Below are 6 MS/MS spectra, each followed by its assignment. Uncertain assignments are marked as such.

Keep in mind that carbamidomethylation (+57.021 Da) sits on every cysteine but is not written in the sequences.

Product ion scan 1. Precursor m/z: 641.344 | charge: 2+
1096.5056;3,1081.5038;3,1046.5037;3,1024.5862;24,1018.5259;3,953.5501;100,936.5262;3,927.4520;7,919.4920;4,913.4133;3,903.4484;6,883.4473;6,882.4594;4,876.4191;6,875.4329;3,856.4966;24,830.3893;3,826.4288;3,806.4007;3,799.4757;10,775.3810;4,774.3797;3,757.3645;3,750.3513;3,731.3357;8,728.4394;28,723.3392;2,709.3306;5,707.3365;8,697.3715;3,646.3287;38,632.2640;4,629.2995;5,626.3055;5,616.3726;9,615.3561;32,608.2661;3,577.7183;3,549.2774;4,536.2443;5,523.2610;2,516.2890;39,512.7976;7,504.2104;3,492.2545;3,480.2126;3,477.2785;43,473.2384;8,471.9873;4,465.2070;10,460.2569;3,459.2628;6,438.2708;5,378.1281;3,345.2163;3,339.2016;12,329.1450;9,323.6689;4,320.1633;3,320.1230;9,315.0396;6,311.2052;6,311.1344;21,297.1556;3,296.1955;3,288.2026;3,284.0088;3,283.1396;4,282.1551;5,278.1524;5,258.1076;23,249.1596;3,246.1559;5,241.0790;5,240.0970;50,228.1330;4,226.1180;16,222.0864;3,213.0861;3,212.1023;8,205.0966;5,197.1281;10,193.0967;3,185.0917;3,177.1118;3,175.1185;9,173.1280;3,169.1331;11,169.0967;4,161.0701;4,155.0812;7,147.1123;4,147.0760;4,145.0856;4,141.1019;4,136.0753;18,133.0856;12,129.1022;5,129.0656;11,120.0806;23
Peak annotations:
ion	m/z
y1 +R	175.12
y2 +A	246.16
y4 +NV	459.26
y5 +G	516.29
y6 +V	615.36
y7 +L	728.44
y8 +A	799.48
y9 +G	856.50
y10 +P	953.55
y10 2+	477.28
y11 +A	1024.59
y11 2+	512.80
b2 +EQ	258.11
b3 +A	329.15
y10-NH3	936.53
b2-H2O	240.10
b2-NH3	241.08
b3-H2O	311.13
b5-H2O	465.21
b6-H2O	536.24
b9-NH3	806.40
b11-H2O	1018.53
int. GA	129.07
int. AP-CO	141.10
int. PG	155.08
int. AP	169.10
int. APG	226.12
int. QAP	297.16
int. PGAL	339.20
int. PGALV	438.27
Matches:
- EQAPGALVGNVAR (confidence 99%)
Calculated monoisotopic mass: 1280.6837 Da
Intensity explained: 58%

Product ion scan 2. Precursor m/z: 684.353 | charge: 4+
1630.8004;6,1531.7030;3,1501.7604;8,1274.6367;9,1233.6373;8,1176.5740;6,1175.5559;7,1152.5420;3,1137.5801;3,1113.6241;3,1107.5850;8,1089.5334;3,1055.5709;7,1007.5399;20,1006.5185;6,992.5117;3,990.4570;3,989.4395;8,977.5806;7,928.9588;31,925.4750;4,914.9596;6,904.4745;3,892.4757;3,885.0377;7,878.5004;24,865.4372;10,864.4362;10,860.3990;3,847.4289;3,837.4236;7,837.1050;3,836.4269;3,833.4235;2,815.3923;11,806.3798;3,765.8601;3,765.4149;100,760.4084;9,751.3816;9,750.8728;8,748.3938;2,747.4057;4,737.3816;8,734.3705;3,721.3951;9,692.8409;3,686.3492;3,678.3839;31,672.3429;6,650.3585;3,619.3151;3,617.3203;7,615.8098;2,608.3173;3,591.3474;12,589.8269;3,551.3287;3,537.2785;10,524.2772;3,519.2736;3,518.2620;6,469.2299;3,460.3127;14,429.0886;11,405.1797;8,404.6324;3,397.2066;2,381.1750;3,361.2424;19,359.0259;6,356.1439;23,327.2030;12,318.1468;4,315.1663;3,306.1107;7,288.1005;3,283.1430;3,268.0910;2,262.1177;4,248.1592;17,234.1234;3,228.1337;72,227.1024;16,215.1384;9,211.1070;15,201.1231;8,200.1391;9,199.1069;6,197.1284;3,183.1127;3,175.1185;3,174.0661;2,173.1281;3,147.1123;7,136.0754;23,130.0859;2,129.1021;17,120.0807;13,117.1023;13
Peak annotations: nothing assigned
Matches: no reliable match

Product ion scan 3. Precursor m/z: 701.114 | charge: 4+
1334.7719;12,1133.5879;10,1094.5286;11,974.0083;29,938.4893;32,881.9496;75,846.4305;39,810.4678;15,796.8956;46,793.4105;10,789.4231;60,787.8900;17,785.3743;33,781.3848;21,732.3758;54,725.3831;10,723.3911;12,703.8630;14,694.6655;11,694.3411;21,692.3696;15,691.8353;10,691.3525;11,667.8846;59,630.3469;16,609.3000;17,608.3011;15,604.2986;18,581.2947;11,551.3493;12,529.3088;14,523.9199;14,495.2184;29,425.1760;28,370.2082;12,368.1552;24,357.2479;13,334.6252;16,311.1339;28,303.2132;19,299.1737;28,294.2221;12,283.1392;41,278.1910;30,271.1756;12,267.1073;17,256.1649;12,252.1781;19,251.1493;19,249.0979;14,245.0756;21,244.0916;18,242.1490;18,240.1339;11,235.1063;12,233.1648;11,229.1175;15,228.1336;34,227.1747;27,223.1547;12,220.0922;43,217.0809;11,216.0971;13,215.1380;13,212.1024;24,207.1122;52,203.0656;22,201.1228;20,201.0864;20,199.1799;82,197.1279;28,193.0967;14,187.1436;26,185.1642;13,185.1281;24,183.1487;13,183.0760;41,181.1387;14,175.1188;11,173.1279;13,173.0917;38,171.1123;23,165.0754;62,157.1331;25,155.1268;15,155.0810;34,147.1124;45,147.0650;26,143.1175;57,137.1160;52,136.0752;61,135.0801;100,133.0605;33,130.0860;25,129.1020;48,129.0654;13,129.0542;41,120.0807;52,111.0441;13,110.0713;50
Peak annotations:
ion	m/z
y1 +K	147.11
y2 +R	303.21
y5 +FED	694.34
y6 +S	781.38
y12 2+	703.86
y13 2+ +G	732.38
y14 2+ +E	796.90
y15 2+ +V	846.43
y16 2+ +A	881.95
y17 2+ +I	938.49
y18 2+ +A	974.01
y21 3+ +GGL	725.38
y1-H2O	129.10
y1-NH3	130.09
y14-H2O 2+	787.89
b2-NH3	283.14
int. GGL	228.13
int. GLA	242.15
int. AIA	256.16
int. GPSK	370.21
imm(F)	120.08
Matches:
- (ac)-TREAGAGGLAIAVEGPSKAEISFEDRK (confidence 99%)
Calculated monoisotopic mass: 2800.4355 Da
Intensity explained: 26%

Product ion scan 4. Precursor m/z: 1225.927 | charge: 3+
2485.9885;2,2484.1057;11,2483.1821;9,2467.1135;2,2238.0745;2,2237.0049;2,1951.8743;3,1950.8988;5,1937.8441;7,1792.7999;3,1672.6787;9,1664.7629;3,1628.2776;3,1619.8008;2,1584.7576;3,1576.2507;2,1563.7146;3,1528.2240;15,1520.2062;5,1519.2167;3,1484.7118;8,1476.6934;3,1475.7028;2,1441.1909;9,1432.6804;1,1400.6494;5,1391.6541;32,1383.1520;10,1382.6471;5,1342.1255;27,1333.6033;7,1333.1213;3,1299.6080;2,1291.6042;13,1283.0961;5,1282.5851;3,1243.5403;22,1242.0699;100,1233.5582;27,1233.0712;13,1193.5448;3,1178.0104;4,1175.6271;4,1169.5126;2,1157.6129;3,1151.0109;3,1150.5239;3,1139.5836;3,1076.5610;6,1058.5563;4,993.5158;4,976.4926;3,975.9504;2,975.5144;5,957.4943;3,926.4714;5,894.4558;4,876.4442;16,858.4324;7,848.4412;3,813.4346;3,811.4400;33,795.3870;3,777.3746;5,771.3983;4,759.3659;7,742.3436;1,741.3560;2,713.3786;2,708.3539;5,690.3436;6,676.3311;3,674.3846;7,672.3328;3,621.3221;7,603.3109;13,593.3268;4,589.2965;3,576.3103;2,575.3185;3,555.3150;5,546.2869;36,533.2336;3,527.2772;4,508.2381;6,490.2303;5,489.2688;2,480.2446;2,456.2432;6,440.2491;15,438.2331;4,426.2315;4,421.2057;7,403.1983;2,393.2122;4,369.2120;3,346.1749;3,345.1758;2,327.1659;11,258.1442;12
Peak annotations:
ion	m/z
y5	546.29
y6 +K	674.38
y7 +H	811.44
y8 +D	926.47
y10 +NV	1139.58
y11 +C	1299.61
y12 +T	1400.65
y13 +Y	1563.71
y14 +T	1664.76
y17 +GTQ	1950.90
y17 2+	975.95
y21 2+	1193.54
y22 2+ +P	1242.07
y23 2+ +V	1291.60
y24 2+ +T	1342.13
y25 2+ +V	1391.65
y26 2+ +V	1441.19
y27 2+ +S	1484.71
y28 2+ +S	1528.22
y29 2+ +L	1584.76
y30 2+ +S	1628.28
b3 +SGL	258.14
b4 +Y	421.21
b5 +S	508.24
b6 +L	621.32
b7 +S	708.35
b8 +S	795.39
b9 +V	894.46
b10 +V	993.52
y3-NH3	345.18
y11-NH3	1282.59
y12-H2O	1382.65
y22-H2O 2+	1233.07
y22-NH3 2+	1233.56
y23-NH3 2+	1283.10
y24-H2O 2+	1333.12
y24-NH3 2+	1333.60
y25-NH3 2+	1383.15
y26-NH3 2+	1432.68
y27-H2O 2+	1475.70
y28-H2O 2+	1519.22
y29-NH3 2+	1576.25
b4-H2O	403.20
b5-H2O	490.23
b6-H2O	603.31
b7-H2O	690.34
b8-H2O	777.37
b9-H2O	876.44
b10-H2O	975.51
b11-H2O	1076.56
b12-H2O	1175.63
a4	393.21
a5	480.24
a6	593.33
int. PSSNF	533.23
Matches:
- SGLYSLSSVVTVPSSNFGTQTYTCNVDHKPSNTK (confidence 99%)
Calculated monoisotopic mass: 3674.7523 Da
Intensity explained: 72%

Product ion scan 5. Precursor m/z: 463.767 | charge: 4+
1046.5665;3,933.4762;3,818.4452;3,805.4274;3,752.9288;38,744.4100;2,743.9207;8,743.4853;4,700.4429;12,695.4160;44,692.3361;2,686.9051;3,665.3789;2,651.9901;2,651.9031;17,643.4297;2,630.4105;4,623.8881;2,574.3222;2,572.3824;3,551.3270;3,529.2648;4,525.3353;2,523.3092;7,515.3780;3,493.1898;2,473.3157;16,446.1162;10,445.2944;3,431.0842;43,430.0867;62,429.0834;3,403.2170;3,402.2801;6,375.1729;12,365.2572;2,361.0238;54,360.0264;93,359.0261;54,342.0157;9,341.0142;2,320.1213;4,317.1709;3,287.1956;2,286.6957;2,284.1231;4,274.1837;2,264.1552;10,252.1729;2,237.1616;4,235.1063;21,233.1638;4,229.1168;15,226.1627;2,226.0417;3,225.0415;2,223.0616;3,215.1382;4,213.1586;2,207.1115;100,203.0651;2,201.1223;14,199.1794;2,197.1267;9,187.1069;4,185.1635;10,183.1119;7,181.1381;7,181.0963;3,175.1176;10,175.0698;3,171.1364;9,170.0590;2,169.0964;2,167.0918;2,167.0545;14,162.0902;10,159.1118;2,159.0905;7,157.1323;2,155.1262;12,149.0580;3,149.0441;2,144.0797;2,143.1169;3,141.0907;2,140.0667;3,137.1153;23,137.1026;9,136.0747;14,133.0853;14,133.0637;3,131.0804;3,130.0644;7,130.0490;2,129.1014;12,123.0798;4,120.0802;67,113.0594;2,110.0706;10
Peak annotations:
ion	m/z
y1 +R	175.12
y2 +V	274.18
y3 +K	402.28
y4 +A	473.32
y4 2+	237.16
y5 +V	572.38
y5 2+	286.70
y7 +GA	700.44
y12 2+	651.90
y13 2+ +S	695.42
y14 2+ +D	752.93
b2 +SF	235.11
y13-NH3 2+	686.91
y14-H2O 2+	743.92
y14-NH3 2+	744.41
a2	207.11
imm(F)	120.08
imm(Y)	136.07
Matches:
- SFLDSGYRILGAVAKVR (confidence 99%)
Calculated monoisotopic mass: 1851.0367 Da
Intensity explained: 35%

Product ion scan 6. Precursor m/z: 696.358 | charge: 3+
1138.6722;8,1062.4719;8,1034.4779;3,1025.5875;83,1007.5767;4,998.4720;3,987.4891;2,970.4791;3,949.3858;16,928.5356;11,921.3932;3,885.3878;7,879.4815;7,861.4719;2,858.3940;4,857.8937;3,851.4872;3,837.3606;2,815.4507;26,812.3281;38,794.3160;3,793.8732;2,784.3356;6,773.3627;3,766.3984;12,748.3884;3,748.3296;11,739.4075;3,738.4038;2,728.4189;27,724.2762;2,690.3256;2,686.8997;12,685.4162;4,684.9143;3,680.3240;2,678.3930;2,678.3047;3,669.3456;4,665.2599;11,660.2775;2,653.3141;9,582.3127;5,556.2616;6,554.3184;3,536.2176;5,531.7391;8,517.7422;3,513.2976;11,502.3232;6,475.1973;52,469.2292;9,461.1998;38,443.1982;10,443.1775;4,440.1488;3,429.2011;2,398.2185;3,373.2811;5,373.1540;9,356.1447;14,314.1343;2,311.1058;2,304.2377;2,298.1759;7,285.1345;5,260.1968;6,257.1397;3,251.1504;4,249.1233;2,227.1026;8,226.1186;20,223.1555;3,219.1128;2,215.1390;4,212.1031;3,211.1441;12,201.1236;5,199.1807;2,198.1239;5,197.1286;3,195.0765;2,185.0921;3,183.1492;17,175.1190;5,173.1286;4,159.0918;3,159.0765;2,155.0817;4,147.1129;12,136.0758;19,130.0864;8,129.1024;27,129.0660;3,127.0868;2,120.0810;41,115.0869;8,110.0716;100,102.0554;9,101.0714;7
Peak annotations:
ion	m/z
y1 +K	147.11
y2 +L	260.20
y3 +L	373.28
y4 +E	502.32
y6 +PE	728.42
y7 +S	815.45
y8 +L	928.54
y9 +P	1025.59
y9 2+	513.30
y10 +L	1138.67
b2 +PQ	226.12
b3 +M(ox)	373.15
b4 +Y	536.22
b5 +E	665.26
b6 +F	812.33
b7 +H	949.39
b7 2+	475.20
b8 +L	1062.47
b8 2+	531.74
b11 2+ +PLS	680.32
b14 2+ +PEE	857.89
y1-H2O	129.10
y1-NH3	130.09
y9-H2O	1007.58
b6-CH4SO	748.33
b6-H2O	794.32
b7-CH4SO	885.39
b8-CH4SO	998.47
a2	198.12
a6	784.34
a7	921.39
a8	1034.48
int. LS-CO	173.13
int. LP-CO	183.15
int. SP	185.09
int. LS	201.12
int. LP	211.14
int. HL-CO	223.16
int. PE	227.10
int. HL	251.15
int. FH-CO	257.14
int. FH	285.13
int. PLS	298.18
int. M(ox)Y	311.11
int. SPE	314.13
int. PEE	356.14
int. FHL	398.22
int. M(ox)YE	440.15
int. SPEE	443.18
int. PEEL	469.23
int. PEELL	582.31
int. PLSPEE	653.31
imm(Q)	101.07
imm(E)	102.06
imm(H)	110.07
imm(F)	120.08
imm(Y)	136.08
b14 2+ isotope	858.39
Matches:
- PQM(ox)YEFHLPLSPEELLK (confidence 99%)
Calculated monoisotopic mass: 2086.0445 Da
Intensity explained: 80%

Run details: Species sampled: Homo sapiens. Frag. method: HCD.